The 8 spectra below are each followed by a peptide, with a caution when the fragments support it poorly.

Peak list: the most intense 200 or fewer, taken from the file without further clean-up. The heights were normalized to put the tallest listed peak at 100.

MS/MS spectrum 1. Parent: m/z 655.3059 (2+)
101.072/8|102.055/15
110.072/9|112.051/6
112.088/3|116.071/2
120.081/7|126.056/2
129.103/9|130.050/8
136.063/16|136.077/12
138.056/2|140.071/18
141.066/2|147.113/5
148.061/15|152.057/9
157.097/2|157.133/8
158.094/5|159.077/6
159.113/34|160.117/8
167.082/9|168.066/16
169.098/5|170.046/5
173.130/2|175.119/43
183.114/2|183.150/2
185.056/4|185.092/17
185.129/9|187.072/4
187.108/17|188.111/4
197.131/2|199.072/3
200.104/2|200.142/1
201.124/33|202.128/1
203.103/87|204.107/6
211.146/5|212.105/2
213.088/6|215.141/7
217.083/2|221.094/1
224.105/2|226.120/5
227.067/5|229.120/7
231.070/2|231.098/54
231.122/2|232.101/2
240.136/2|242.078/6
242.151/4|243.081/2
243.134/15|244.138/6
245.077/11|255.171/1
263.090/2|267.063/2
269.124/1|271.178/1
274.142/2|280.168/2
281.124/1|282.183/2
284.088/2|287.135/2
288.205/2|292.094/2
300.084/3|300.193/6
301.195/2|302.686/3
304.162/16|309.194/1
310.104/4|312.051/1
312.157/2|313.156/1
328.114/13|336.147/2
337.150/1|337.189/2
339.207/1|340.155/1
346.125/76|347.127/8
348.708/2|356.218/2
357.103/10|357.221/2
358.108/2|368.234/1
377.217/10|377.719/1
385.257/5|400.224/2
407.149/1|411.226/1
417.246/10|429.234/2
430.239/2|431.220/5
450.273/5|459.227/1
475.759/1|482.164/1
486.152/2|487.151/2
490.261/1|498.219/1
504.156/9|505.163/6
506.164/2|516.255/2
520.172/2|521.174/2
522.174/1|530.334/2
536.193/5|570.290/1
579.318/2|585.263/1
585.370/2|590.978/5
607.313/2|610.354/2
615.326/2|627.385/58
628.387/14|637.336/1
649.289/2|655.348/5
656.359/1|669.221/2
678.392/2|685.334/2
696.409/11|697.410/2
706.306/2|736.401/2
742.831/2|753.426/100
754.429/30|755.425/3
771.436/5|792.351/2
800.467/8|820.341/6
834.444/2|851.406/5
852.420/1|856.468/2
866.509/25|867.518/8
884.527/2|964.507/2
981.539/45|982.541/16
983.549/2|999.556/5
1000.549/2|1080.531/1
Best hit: TEDIGS(+79.97)PLLER - 99%
Formula: C52H89N14O23P
Observed mass: 1308.597 Da
Peak labels:
753.426	y7-H3PO4
203.103	a2
346.125	b3
627.385	y5
231.098	b2
981.539	y9-H3PO4
175.119	y1
201.124	DI-CO internal
754.429	y7-H3PO4 isotope
866.509	y8-H3PO4
304.162	y2
982.541	y9-H3PO4 isotope
102.055	E immonium
243.134	LE internal
628.387	y5 isotope
328.114	b3-H2O
245.077	ED internal
696.409	y6-H3PO4
377.217	y7-H3PO4++
417.246	y3
347.127	b3 isotope
867.518	y8-H3PO4 isotope
229.120	DI internal
215.141	LE-CO internal
204.107	a2 isotope
213.088	b2-H2O
244.138	LE internal isotope
227.067	ED-H2O internal
851.406	y7
211.146	PL internal
158.094	y1-NH3
112.088	R-NH3 immonium
348.708	y6-H3PO4++
232.101	b2 isotope
183.150	PL-CO internal
400.224	y3-NH3
697.410	y6-H3PO4 isotope
356.218	LLE internal
287.135	y2-NH3
217.083	ED-CO internal
530.334	y4
610.354	y5-NH3
983.549	y9-H3PO4 2nd isotope
377.719	y7-H3PO4++ isotope
202.128	DI-CO internal isotope
498.219	b5-H2O

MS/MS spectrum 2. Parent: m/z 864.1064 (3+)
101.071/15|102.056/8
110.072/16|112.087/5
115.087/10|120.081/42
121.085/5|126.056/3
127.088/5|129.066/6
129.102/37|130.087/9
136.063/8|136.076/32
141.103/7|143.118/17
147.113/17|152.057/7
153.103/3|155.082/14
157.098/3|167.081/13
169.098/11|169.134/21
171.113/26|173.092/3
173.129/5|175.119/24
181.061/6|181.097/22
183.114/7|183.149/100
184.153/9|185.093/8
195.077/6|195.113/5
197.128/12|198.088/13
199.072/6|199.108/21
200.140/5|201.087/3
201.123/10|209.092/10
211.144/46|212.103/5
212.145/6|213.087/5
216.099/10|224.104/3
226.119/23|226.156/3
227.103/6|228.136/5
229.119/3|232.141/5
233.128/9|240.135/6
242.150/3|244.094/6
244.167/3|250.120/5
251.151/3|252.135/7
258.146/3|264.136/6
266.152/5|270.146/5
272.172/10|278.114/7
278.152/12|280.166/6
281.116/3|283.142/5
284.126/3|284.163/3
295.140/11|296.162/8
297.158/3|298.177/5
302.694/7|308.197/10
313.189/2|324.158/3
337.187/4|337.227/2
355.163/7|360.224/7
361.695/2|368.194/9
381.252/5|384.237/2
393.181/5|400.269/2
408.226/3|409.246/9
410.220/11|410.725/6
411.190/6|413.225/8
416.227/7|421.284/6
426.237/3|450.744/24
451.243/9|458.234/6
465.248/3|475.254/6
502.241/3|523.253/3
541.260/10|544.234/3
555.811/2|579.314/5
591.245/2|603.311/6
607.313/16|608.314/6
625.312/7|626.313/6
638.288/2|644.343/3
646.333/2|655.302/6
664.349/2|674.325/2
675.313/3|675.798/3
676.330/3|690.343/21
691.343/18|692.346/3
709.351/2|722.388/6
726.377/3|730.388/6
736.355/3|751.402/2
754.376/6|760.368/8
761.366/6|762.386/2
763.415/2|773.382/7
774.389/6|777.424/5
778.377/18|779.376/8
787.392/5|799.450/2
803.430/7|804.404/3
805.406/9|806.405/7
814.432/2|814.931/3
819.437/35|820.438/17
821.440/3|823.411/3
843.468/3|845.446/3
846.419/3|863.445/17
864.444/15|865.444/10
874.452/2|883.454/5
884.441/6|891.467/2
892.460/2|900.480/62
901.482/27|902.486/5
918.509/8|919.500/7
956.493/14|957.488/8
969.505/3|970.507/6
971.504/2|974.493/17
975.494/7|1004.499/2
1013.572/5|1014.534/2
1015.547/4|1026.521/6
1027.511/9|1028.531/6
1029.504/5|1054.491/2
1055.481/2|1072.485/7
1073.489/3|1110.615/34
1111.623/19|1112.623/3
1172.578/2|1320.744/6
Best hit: GLQS(+79.97)PPESPVPTPLPLPLSQDNVK - 65%; alternatively GLQSPPES(+79.97)PVPTPLPLPLSQDNVK - 25%; alternatively GLQSPPESPVPT(+79.97)PLPLPLSQDNVK - 10%
Observed mass: 2589.297 Da
Peak labels (best match):
900.480	y8
129.102	y1-H2O
1110.615	y10
901.482	y8 isotope
171.113	b2
450.744	y8++
690.343	y6
1111.623	y10 isotope
778.377	b8-H3PO4
691.343	y6 isotope
974.493	b10-H3PO4
143.118	a2
147.113	y1
607.313	PPESPV internal
101.071	Q immonium
278.152	PTP-H2O internal
308.197	PLP internal
541.260	PLSQD internal
130.087	y1-NH3
451.243	y8++ isotope
368.194	b4-H3PO4
409.246	PTPL internal
296.162	PTP internal
102.056	E immonium
779.376	b8-H3PO4 isotope
803.430	y7
360.224	y3
975.494	b10-H3PO4 isotope
475.254	y4
655.302	PLSQDN internal
603.311	y5
421.284	PLPL internal
411.190	PPES internal
608.314	PPESPV internal isotope
280.166	VPT-H2O internal
1320.744	y12
298.177	VPT internal
902.486	y8 2nd isotope
883.454	y8-NH3
266.152	SPV-H2O internal
1013.572	y9
692.346	y6 2nd isotope
426.237	PLSQ internal
153.103	b2-H2O
284.163	SPV internal
1112.623	y10 2nd isotope
465.248	b5-H3PO4
324.158	PPE internal
555.811	y10++

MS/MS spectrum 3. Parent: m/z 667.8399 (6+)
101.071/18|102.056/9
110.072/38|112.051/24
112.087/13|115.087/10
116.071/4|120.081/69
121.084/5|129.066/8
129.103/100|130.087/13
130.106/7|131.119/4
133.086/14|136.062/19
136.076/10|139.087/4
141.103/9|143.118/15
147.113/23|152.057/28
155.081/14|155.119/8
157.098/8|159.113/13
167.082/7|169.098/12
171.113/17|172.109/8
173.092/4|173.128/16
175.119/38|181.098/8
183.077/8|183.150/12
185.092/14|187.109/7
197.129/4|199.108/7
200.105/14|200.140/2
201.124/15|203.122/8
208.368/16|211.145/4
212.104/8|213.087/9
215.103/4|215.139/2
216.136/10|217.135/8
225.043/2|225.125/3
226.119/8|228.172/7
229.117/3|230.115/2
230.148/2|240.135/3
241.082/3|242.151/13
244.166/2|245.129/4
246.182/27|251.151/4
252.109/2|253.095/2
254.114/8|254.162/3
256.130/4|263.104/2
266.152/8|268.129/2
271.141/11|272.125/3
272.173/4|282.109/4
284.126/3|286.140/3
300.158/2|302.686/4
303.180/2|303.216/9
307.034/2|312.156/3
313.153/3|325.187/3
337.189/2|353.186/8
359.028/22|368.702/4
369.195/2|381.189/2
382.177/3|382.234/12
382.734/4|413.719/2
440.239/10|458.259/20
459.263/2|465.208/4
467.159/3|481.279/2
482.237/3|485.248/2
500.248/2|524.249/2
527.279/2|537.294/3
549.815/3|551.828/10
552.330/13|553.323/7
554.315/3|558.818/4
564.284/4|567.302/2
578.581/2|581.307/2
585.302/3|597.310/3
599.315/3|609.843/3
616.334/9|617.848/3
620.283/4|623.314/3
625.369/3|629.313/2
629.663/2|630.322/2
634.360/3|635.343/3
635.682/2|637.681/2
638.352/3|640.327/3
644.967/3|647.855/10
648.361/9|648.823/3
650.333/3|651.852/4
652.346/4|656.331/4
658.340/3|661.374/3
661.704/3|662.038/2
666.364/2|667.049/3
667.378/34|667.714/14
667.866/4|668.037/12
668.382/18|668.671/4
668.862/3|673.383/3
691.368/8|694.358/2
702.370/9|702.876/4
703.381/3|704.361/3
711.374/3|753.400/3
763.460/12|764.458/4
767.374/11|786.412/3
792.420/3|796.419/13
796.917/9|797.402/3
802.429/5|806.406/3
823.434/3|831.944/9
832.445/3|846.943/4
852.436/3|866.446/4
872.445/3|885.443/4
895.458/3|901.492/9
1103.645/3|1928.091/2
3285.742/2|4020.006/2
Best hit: QAAQT(+79.97)VADVKSPVQQTKPSPAPTSTTADSKVESKPDVK - 45%; alternatively QAAQTVADVKSPVQQTKPS(+79.97)PAPTSTTADSKVESKPDVK - 20%; alternatively QAAQTVADVKS(+79.97)PVQQTKPSPAPTSTTADSKVESKPDVK - 20%
Observed mass: 4000.996 Da
Peak labels (best match):
129.103	y1-H2O
246.182	y2
147.113	y1
458.259	y4
101.071	a1
200.105	b2
130.087	y1-NH3
796.419	y15++
271.141	b3
767.374	b8-H3PO4
702.370	y13++
901.492	y8
102.056	E immonium
796.917	y15++ isotope
616.334	y11++
172.109	a2
266.152	PAP internal
254.114	b3-NH3
183.077	b2-NH3
353.186	PSPA internal
130.106	y1-H2O isotope
228.172	y2-H2O
802.429	y7
702.876	y13++ isotope
652.346	b7-H3PO4
558.818	y10++
651.852	y12++
846.943	y16++
866.446	b9-H3PO4
256.130	SPA internal
703.381	y13++ 2nd isotope
482.237	b5-H3PO4
895.458	y17++
673.383	y6
325.187	PVQ internal
597.310	y17+++
382.177	b4-NH3
312.156	PDV internal
467.159	T(+79.97)VAD internal
549.815	y10-H2O++
286.140	VAD internal
581.307	b6-H3PO4
459.263	y4 isotope
381.189	b4-H2O

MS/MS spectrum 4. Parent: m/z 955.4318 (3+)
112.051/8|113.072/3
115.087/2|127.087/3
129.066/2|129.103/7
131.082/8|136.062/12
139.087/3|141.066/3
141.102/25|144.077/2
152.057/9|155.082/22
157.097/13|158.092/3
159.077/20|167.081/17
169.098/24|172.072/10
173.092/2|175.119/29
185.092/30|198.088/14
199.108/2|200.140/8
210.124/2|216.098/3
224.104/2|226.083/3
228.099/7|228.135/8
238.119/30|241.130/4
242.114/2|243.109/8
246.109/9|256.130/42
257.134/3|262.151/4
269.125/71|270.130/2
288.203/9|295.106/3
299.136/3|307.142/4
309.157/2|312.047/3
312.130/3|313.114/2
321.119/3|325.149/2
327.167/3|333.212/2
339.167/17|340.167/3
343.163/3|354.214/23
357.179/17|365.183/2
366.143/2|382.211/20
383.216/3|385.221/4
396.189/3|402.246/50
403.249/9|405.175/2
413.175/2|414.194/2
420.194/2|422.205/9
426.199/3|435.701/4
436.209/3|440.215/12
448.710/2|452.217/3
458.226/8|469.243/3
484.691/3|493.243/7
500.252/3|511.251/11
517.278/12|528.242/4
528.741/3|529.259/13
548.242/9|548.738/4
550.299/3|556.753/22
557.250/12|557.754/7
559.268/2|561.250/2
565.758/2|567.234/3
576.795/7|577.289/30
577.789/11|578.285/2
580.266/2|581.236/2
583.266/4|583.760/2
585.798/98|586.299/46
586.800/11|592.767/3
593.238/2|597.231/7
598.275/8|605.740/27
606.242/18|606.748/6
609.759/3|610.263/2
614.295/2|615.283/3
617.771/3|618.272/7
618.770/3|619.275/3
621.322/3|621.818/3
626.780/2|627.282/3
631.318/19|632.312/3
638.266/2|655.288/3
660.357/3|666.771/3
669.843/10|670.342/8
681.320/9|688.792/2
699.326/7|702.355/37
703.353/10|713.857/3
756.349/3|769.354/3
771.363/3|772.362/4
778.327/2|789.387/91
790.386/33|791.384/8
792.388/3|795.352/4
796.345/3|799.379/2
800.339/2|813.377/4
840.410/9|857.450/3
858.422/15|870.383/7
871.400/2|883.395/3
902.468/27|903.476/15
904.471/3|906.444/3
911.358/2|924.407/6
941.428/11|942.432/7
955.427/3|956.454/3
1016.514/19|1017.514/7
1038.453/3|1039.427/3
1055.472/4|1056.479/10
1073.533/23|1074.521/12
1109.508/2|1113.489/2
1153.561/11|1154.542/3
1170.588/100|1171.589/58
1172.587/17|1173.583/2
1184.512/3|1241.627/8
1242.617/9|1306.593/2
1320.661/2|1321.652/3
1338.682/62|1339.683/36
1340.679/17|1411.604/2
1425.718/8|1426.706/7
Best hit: PSATTAS(+79.97)TNGANGASASPAPGNLSANDNIR - 60%; alternatively PSATTAST(+79.97)NGANGASASPAPGNLSANDNIR - 40%
Observed mass: 2863.274 Da
Peak labels (best match):
1170.588	y11
585.798	y11++
789.387	y7
269.125	PGN internal
1338.682	y13
1171.589	y11 isotope
402.246	y3
586.299	y11++ isotope
256.130	b3
702.355	y6
1339.683	y13 isotope
790.386	y7 isotope
185.092	b2
238.119	b3-H2O
577.289	y11-NH3++
175.119	y1
902.468	y8
141.102	PA-CO internal
169.098	PA internal
1073.533	y10
155.082	PG internal
159.077	SA internal
382.211	PGNL internal
631.318	y5
1016.514	y9
1172.587	y11 2nd isotope
339.167	b4-H2O
357.179	b4
1340.679	y13 2nd isotope
167.081	b2-H2O
903.476	y8 isotope
198.088	TN-H2O internal
529.259	b6
157.097	a2
440.215	b5-H2O
517.278	y4
577.789	y11-NH3++ isotope
941.428	b11-H3PO4
1153.561	y11-NH3
586.800	y11++ 2nd isotope
511.251	b6-H2O
703.353	y6 isotope
172.072	NG internal
669.843	y13++
288.203	y2
246.109	SAS internal
403.249	y3 isotope
670.342	y13++ isotope
243.109	NGA internal
1241.627	y12
131.082	SA-CO internal
791.384	y7 2nd isotope
1425.718	y14
458.226	b5
598.275	b7-H3PO4
228.135	a3
942.432	b11-H3PO4 isotope
228.099	SAS-H2O internal
699.326	b8-H3PO4
1017.514	y9 isotope
576.795	y11-H2O++
385.221	y3-NH3
1055.472	b12-H3PO4
772.362	y7-NH3
813.377	b9-H3PO4
1039.427	b11
158.092	y1-NH3
500.252	y4-NH3
1321.652	y13-NH3
621.322	y12++
127.087	PG-CO internal
343.163	y6-NH3++
257.134	b3 isotope
327.167	ASPA internal
621.818	y12++ isotope
141.066	SA-H2O internal
550.299	PAPGNL internal
216.098	TN internal
340.167	b4-H2O isotope
792.388	y7 3rd isotope
383.216	PGNL internal isotope
469.243	PGNLS internal
270.130	PGN internal isotope
1320.661	y13-H2O
1173.583	y11 3rd isotope
614.295	y5-NH3
129.066	GA internal
173.092	AT internal
911.358	b9
144.077	NG-CO internal

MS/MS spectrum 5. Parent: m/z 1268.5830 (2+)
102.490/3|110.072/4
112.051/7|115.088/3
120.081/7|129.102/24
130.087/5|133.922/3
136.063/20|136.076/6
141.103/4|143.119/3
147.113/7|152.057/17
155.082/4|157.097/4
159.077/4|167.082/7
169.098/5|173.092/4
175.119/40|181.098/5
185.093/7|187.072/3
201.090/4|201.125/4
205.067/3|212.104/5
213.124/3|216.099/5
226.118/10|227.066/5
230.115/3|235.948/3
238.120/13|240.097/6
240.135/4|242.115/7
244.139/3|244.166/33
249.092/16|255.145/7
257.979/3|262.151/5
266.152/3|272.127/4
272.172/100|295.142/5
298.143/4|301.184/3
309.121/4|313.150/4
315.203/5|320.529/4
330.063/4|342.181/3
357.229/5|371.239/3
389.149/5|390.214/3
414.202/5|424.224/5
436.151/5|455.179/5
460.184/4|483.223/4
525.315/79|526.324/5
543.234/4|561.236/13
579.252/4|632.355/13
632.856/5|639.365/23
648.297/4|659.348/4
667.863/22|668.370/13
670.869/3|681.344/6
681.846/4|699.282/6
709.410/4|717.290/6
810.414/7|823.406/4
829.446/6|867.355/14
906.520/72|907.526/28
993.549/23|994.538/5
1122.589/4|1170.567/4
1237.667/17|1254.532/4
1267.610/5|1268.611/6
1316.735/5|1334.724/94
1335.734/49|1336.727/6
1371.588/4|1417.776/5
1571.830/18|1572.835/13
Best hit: TSAATM(+15.99)SSNPGT(+79.97)PPFSPGLNPGVPR - 98%
Formula: C105H167N30O39PS
Observed mass: 2535.151 Da
Peak labels:
272.172	y2
1334.724	y13
525.315	y5
906.520	y9
1335.734	y13 isotope
175.119	y1
907.526	y9 isotope
129.102	GV-CO internal
993.549	y10
639.365	y6
667.863	y13++
1571.830	y16-H3PO4
1237.667	y12
249.092	TM(+15.99) internal
867.355	b9
668.370	y13++ isotope
561.236	b6-H2O
1572.835	y16-H3PO4 isotope
255.145	y2-NH3
185.093	SP internal
242.115	b3-H2O
120.081	F immonium
167.082	SP-H2O internal
1336.727	y13 2nd isotope
414.202	b5-H2O
1417.776	y14-H3PO4
436.151	M(+15.99)SSN internal
1316.735	y13-H2O
212.104	NP internal
155.082	PG internal
157.097	GV internal
313.150	b4-H2O
1122.589	y11-H2O
579.252	b6
173.092	AT internal
659.348	y13-NH3++
159.077	SA internal
342.181	PPF internal
371.239	y3
230.115	SAA internal

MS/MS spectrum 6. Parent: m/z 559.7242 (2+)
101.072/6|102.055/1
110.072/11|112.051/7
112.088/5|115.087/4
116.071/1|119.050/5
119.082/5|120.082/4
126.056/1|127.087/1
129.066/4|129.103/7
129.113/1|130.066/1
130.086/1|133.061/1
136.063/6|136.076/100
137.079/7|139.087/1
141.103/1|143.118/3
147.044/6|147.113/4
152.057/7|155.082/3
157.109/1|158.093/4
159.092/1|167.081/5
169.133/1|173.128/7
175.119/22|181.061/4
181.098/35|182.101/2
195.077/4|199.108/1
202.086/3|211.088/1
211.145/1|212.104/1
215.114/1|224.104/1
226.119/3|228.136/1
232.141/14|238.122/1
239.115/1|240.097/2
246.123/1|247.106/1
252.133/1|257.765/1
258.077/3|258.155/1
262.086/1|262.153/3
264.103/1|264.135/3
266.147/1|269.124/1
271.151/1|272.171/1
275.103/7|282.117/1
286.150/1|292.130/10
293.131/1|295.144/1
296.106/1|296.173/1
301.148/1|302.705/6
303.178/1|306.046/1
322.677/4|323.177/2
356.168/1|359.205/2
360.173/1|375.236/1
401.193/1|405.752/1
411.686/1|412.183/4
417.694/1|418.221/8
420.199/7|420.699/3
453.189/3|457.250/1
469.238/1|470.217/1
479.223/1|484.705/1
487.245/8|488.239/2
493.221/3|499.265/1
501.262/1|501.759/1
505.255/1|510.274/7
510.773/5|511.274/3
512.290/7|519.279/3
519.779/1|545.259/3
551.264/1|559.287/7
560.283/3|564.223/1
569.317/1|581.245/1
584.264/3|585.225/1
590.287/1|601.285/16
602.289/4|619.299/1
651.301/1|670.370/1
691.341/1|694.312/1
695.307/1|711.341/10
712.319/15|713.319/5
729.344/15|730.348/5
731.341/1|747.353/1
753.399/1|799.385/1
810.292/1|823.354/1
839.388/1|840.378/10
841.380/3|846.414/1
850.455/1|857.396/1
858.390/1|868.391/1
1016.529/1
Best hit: YQQNS(+79.97)WGR - 99%
Formula: C45H64N15O17P
Observed mass: 1117.434 Da
Peak labels:
136.076	Y immonium
175.119	y1
601.285	y5-H3PO4
729.344	y6-H3PO4
232.141	y2
292.130	b2
487.245	y4-H3PO4
418.221	y3
137.079	Y immonium isotope
275.103	b2-NH3
101.072	Q immonium
730.348	y6-H3PO4 isotope
112.088	R-NH3 immonium
158.093	y1-NH3
602.289	y5-H3PO4 isotope
264.135	a2
215.114	y2-NH3
159.092	W immonium
293.131	b2 isotope
301.148	y5-H3PO4++
810.292	y6-NH3
157.109	y1-H2O
129.113	R immonium
401.193	y3-NH3
857.396	y7-H3PO4
585.225	y4

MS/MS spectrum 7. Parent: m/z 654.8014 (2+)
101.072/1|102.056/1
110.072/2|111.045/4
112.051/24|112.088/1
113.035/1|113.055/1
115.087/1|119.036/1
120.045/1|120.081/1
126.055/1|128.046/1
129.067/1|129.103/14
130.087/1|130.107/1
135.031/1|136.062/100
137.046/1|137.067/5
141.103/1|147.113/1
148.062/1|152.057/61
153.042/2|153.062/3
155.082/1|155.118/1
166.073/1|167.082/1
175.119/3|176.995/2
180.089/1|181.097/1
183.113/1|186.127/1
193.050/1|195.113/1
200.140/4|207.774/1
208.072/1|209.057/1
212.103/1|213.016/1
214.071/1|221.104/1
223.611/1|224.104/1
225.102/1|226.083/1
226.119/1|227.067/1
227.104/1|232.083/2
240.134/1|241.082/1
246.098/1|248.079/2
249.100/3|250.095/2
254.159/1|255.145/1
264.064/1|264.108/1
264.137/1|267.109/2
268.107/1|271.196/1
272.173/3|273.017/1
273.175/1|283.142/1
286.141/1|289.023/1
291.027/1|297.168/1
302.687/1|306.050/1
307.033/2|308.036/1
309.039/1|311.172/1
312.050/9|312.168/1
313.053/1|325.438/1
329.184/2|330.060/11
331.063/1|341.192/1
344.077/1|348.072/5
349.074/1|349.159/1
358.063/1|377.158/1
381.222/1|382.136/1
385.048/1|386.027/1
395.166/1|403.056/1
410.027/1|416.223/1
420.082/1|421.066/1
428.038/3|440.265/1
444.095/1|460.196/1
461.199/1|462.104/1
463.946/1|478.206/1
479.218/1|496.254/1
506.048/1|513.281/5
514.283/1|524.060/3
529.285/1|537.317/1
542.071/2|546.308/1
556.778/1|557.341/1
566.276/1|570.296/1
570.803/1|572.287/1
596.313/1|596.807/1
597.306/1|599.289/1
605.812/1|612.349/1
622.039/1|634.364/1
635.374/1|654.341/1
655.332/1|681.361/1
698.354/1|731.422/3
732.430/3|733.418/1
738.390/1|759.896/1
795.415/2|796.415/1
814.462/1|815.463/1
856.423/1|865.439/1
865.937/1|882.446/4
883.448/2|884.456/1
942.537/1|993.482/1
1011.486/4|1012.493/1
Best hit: AKESGGS(+79.97)VPGSPR - 85%; alternatively AKES(+79.97)GGSVPGSPR - 5%
Formula: C50H86N17O22P
Observed mass: 1307.588 Da
Peak labels (best match):
513.281	y5
882.446	y10-H3PO4
1011.486	y11-H3PO4
200.140	b2
272.173	y2
175.119	y1
883.448	y10-H3PO4 isotope
329.184	b3
1012.493	y11-H3PO4 isotope
605.812	parent-H3PO4++
311.172	b3-H2O
612.349	y6
738.390	y8-H3PO4
514.283	y5 isotope
570.296	y12-H3PO4++
112.088	R-NH3 immonium
102.056	E immonium
255.145	y2-NH3
273.175	y2 isotope
183.113	b2-NH3
698.354	b8-H3PO4
496.254	y5-NH3
884.456	y10-H3PO4 2nd isotope
570.803	y12-H3PO4++ isotope
341.192	y3-H2O

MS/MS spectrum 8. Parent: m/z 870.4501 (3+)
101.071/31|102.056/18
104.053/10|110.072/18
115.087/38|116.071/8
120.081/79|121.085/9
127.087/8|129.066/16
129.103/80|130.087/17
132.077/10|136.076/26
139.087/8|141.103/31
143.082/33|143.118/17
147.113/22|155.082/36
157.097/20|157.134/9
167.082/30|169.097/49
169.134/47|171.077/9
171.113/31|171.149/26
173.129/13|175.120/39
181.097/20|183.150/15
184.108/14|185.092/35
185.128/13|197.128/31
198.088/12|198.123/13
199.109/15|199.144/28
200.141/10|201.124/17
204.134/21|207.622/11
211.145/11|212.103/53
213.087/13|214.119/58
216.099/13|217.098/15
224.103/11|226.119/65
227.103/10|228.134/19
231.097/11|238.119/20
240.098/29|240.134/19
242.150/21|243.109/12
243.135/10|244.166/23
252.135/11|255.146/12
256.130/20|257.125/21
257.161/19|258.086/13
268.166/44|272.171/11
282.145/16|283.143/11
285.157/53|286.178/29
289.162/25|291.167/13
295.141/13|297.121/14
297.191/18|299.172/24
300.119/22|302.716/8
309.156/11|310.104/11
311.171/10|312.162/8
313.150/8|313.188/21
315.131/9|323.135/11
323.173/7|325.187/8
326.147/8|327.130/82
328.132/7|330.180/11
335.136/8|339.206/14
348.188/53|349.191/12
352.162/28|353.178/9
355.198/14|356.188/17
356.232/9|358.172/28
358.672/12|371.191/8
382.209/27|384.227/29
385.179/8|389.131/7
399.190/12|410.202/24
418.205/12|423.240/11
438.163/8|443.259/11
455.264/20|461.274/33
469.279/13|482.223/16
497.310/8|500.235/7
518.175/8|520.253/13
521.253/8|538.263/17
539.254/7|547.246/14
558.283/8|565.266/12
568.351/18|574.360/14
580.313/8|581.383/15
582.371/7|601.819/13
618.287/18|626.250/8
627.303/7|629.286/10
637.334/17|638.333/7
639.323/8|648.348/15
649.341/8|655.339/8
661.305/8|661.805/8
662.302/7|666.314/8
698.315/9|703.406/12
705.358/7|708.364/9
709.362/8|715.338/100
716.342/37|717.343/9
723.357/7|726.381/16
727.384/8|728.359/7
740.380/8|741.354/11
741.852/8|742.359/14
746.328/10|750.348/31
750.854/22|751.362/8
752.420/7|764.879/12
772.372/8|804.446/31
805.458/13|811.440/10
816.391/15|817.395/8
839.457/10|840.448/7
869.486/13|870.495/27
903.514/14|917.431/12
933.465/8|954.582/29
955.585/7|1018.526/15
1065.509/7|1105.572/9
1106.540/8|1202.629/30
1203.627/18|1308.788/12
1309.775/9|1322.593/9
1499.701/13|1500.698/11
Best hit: EQGIQVALLEPNDPSDVTEIIGSGK - 90%
Formula: C112H185N29O42
Observed mass: 2608.328 Da
Peak labels:
129.103	y1-H2O
348.188	y4
461.274	y5
804.446	y8
101.071	Q immonium
1202.629	y12
240.098	b2-H2O
410.202	b4-H2O
147.113	y1
204.134	y2
1203.627	y12 isotope
102.056	a1
637.334	b6-H2O
130.087	y1-NH3
538.263	b5-H2O
726.381	b7
297.121	b3-H2O
574.360	y6
903.514	y9
291.167	y3
601.819	y12++
764.879	y15++
349.191	y4 isotope
703.406	y7
330.180	y4-H2O
443.259	y5-H2O
839.457	b8
708.364	b7-H2O
315.131	b3
1105.572	y11
709.362	b7-H2O isotope
727.384	b7 isotope
655.339	b6
539.254	b5-NH3
638.333	b6-H2O isotope

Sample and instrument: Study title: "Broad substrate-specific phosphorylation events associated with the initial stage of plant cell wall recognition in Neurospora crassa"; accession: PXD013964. The sample derives from Neurospora crassa. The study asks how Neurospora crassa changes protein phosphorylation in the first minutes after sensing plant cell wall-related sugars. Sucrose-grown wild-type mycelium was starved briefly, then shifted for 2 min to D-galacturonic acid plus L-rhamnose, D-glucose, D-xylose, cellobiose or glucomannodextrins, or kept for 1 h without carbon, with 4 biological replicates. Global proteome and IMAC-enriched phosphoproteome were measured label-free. The protease here was trypsin. The experiment used Q Exactive as its mass spectrometer.